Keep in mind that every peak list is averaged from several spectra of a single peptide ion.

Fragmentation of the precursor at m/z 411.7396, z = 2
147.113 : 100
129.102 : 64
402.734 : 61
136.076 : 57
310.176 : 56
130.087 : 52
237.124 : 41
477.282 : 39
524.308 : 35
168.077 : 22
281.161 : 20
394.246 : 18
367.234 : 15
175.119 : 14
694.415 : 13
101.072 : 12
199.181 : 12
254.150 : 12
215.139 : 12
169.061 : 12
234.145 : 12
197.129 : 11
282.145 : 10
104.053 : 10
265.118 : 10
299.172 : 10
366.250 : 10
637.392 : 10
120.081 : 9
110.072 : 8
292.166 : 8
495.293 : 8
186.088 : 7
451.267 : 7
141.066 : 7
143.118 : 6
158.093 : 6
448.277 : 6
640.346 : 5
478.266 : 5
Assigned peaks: {"147.113": "y1 +K", "310.176": "y2 +Y", "524.308": "y4 +IT", "637.392": "y5 +L", "694.415": "y6 +G", "186.088": "b2 +QG", "299.172": "b3 +L", "129.102": "y1-H2O", "130.087": "y1-NH3", "292.166": "y2-H2O", "168.077": "b2-H2O", "169.061": "b2-NH3", "281.161": "b3-H2O", "282.145": "b3-NH3", "394.246": "b4-H2O", "495.293": "b5-H2O", "101.072": "a1", "158.093": "a2", "402.734": "p-H2O++", "197.129": "int IT-H2O", "215.139": "int IT", "237.124": "int TY-CO", "265.118": "int TY", "136.076": "imm(Y)"}
Best match: QGLITYK (prob. 99%)
Formula: C38H63N9O11 | Theoretical neutral mass: 821.4647 Da | Intensity explained: 79% | Protein: Phosphomethylpyrimidine synthase (thiC, P30136) | Protein positions: 512-518 | Taxon: Escherichia coli

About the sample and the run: Sample species: Escherichia coli. Peptides were fragmented with HCD.